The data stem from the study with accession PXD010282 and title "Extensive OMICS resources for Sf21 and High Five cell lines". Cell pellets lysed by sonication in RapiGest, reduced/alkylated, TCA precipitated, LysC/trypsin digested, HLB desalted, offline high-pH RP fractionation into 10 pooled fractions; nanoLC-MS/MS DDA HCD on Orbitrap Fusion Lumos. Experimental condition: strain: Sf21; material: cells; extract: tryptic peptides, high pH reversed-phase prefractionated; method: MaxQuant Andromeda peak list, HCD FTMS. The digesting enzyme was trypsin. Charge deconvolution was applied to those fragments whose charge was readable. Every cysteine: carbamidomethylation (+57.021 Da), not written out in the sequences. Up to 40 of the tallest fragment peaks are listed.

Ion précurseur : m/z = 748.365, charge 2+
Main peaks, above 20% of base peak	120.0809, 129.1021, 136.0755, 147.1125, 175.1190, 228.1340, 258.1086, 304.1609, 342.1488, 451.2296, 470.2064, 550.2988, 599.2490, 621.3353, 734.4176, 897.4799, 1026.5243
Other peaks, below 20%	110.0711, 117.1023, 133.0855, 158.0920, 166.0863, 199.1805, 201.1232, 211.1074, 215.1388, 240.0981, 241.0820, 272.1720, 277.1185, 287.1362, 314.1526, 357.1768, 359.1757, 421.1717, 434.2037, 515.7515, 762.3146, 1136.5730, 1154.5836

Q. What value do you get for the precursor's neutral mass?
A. 1494.715 Da = 2 × (m/z − 1.00728).

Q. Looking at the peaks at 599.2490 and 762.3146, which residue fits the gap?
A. For a gap of 163.0656, the match is tyrosine (Y), with residue mass 163.0633.

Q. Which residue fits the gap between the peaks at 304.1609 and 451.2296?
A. The step is 147.0687; phenylalanine (F) has residue mass 147.0684 and matches it.

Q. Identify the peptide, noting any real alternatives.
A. [-17.0265]-QMVQEYLAVFER (confident, 99%)

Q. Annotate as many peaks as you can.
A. y1 = 175.1190, y2 = 304.1609, y3 = 451.2296, y4 = 550.2988, y5 = 621.3353, y6 = 734.4176, y7 = 897.4799, y8 = 1026.5243, y9 = 1154.5836, b3 = 342.1488, b4 = 470.2064, b5 = 599.2490, b6 = 762.3146, y1-NH3 = 158.0920, y2-NH3 = 287.1362, y3-NH3 = 434.2037, y9-H2O = 1136.5730, a3 = 314.1526, int(VQ) = 228.1340, int(QE-H2O) = 240.0981, int(QE) = 258.1086, int(FE) = 277.1185, int(VQE) = 357.1768, int(MVQ) = 359.1757, int(QEY) = 421.1717, F immonium = 120.0809, Y immonium = 136.0755

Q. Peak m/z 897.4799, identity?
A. That's y7 at m/z 897.4799, in other words the last 7 residues (YLAVFER), charge 1+.